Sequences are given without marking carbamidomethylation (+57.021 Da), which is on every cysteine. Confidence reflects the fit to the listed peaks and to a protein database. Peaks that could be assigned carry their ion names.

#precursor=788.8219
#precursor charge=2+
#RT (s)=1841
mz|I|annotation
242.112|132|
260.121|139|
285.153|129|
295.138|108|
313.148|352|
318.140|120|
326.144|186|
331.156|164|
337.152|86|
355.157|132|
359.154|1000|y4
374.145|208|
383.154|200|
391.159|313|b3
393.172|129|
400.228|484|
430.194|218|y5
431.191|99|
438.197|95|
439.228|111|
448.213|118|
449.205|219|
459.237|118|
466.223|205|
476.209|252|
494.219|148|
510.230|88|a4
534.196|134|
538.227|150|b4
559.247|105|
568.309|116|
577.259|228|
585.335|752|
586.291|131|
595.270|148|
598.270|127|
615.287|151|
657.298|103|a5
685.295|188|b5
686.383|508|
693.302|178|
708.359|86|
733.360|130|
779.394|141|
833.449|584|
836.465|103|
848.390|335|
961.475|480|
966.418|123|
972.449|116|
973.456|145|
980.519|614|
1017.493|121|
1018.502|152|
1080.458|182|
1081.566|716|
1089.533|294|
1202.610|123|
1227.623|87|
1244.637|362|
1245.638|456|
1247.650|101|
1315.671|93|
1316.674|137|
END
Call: FNEFFSQSCAPGAD (0.80)

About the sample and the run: Sample from Mus musculus. Recorded for this sample: material: spleen macrophages; health: beta-thalassemia; genotype: Hbbth3/+ (heterozygous beta1/beta2 globin deletion). Proteolysis: trypsin. The peptides were measured on timsTOF Pro 2.